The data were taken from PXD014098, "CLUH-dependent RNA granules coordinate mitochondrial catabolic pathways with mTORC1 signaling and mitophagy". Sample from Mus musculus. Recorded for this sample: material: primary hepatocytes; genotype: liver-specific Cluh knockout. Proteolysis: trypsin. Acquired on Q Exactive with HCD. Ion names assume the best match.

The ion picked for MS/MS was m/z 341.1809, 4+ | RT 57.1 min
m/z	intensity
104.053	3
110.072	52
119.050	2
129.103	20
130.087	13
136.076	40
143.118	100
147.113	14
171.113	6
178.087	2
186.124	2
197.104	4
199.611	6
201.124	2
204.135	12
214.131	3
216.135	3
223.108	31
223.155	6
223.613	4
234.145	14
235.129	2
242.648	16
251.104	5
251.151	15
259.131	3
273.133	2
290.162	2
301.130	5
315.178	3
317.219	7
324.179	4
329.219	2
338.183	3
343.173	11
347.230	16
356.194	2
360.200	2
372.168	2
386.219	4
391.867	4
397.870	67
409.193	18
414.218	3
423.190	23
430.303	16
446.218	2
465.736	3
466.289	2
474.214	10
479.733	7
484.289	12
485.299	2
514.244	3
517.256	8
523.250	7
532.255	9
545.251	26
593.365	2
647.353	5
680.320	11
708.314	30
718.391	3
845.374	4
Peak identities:
y1 +K	147.113
y2 +S	234.145
y3 +L	347.230
y4 +H	484.289
y4^2	242.648
y5 +Y	647.353
y5^2	324.179
y6 +A	718.391
y10^3	397.870
b2 +GI	171.113
y1-H2O	129.103
y1-NH3	130.087
y2-H2O	216.135
y3-H2O	329.219
y5-H2O^2	315.178
a2	143.118
LS internal	201.124
GR internal	214.131
HL-CO internal	223.155
HL internal	251.151
YH-CO internal	273.133
YH internal	301.130
HLS internal	338.183
GRE internal	343.173
AYH internal	372.168
GREM internal	474.214
imm. M	104.053
imm. H	110.072
imm. Y	136.076
ID: GIGREMAYHLSK
P(correct): 99%
Monoisotopic mass: 1360.6922 Da; Precursor mass error: +1.7 ppm; Explained intensity: 62%; Bonds covered: 7 of 11; Protein: 11-beta-hydroxysteroid dehydrogenase 1 (Hsd11b1, P50172); Position in protein: 45-56; Species: Mus musculus